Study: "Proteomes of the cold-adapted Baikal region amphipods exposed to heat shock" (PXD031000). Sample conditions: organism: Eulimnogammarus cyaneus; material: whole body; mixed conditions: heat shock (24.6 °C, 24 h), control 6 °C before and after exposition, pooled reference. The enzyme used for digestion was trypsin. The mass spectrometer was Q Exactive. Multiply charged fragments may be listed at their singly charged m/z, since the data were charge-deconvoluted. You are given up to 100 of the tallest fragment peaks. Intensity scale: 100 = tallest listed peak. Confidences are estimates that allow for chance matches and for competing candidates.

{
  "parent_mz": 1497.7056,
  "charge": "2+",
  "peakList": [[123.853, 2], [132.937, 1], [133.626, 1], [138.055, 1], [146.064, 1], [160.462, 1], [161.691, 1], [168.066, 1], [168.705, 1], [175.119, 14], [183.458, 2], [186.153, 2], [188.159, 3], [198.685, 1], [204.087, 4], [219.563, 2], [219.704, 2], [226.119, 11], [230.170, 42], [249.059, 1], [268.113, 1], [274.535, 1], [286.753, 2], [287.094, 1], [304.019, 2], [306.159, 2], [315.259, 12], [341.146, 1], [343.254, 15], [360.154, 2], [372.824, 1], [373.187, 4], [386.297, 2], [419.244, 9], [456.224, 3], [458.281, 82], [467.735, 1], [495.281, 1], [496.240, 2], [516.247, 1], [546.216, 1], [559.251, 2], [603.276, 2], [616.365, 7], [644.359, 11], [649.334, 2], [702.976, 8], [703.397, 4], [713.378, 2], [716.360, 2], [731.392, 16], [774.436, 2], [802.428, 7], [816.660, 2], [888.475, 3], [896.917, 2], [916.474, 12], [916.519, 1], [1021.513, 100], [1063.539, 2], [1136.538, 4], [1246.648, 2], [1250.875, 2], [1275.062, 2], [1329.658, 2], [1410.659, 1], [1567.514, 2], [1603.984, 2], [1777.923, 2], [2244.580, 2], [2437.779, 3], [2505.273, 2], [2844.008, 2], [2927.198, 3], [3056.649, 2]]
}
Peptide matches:
- (tmt)-LDWSANFTNMLGYDDPQFTELMR with an M+1 precursor: 0.85
- (tmt)-LDWSANFTN(deam)MLGYDDPQFTELMR: 0.10
Deamidation and a 13C precursor both add about 1 Da.
Modified residues: a TMT 6/10/11-plex tag on the N-terminus
Monoisotopic mass: 2992.3938 Da
Matched intensity: 80%
Bonds covered: 13 of 22
Peak identities, taking the likeliest candidate:
175.12 → y1
226.12 → PQ internal
230.17 → whole tag
306.16 → y2
315.26 → a1
341.15 → DPQ internal
343.25 → b1
373.19 → PQF internal
419.24 → y3
458.28 → b2
603.28 → PQFTE internal
616.37 → a3
644.36 → b3
649.33 → y5
703.40 → a4
713.38 → b4-18
716.36 → PQFTEL internal
731.39 → b4
774.44 → a5
802.43 → b5
888.48 → a6
916.47 → b6
1021.51 → y8
1063.54 → b7
1136.54 → y9